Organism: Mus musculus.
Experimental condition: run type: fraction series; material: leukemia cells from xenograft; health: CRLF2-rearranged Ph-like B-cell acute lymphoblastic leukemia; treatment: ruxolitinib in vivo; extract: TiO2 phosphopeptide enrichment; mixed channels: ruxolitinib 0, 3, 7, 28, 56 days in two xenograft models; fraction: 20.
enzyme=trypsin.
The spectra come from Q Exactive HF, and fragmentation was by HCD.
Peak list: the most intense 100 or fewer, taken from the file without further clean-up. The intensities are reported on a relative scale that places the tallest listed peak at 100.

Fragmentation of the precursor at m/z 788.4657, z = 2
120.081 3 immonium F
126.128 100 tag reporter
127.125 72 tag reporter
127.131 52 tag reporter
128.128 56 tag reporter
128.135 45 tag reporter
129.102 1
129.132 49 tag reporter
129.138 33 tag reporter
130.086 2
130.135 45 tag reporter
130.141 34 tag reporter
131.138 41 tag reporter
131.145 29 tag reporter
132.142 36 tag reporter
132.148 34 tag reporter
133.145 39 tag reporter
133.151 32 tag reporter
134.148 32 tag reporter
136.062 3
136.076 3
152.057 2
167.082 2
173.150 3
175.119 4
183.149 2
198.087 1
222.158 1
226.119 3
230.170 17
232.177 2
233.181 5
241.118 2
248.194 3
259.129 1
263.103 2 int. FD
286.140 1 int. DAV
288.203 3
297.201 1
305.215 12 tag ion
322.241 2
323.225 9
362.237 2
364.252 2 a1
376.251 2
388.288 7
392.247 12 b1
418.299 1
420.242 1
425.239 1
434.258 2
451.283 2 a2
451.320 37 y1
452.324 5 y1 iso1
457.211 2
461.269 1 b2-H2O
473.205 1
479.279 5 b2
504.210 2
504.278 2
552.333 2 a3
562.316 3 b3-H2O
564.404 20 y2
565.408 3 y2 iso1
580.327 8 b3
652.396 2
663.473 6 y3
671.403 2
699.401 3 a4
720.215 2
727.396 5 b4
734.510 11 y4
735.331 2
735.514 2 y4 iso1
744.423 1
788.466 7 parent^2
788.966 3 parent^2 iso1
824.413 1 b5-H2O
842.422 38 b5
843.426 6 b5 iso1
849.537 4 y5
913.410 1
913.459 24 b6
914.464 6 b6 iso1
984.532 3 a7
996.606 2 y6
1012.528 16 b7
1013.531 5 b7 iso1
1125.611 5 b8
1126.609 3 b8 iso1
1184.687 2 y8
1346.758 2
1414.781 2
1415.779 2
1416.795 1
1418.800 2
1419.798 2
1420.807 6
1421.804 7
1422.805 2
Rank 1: (tmtpro)-SSTFDAVLK(tmtpro)
Probability: 99%
Molecular formula: C59[13C]14H120N12[15N]4O21
Precursor error: +0.2 ppm
Matched intensity: 89%
Backbone bonds with an ion: 8 of 8
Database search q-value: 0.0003
Organism: Mus musculus
Observed mass: 1574.917 Da